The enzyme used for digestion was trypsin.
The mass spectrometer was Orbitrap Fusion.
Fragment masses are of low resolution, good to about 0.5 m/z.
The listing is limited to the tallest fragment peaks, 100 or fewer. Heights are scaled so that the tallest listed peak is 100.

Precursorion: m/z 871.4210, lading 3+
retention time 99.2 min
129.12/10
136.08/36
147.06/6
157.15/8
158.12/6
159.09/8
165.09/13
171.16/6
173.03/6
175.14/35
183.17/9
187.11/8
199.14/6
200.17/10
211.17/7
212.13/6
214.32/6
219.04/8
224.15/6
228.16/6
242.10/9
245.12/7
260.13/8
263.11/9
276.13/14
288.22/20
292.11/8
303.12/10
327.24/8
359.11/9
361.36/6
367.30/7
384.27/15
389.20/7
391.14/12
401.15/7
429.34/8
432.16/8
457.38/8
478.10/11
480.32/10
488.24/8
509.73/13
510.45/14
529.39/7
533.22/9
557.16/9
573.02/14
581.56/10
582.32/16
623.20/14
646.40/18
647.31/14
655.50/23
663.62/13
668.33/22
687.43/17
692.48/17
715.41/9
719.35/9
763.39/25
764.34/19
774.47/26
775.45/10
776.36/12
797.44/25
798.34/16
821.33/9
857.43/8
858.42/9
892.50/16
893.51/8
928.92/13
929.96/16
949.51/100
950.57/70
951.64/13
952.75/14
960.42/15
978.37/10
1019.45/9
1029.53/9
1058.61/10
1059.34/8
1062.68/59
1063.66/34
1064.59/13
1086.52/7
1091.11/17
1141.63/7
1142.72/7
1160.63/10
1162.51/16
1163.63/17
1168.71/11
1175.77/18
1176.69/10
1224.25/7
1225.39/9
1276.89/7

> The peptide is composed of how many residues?
A total of 22 residues.

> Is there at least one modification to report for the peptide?
Yes, specifically oxidation on M1 and oxidation on M11.

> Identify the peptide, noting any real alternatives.
1) M(ox)VHNGIEYSDM(ox)QLIGEAYQLLR, probability 99%

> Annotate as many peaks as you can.
y8 949.51, y8 isotope 950.57, y9 1062.68, imm. Y 136.08, y1 175.14, y9 isotope 1063.66, y6 763.39, b7 797.44, b11++ 655.50, b6 668.33, y2 288.22, y10 1175.77, b11-H2O++ 646.40, y5 692.48, b7 isotope 798.34, y7 892.50, b10 1162.51, b8 960.42, b3 or y3-NH3 384.27, y10 isotope 1176.69, y17++ or b9-H2O 1029.53, b12++ 719.35, a9 1019.45, y7 isotope 893.51, a2 219.04, y1-H2O 157.15, y4 529.39, y21-H2O++ 1224.25

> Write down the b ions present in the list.
b6, b7, b8, b10, b11 and b12.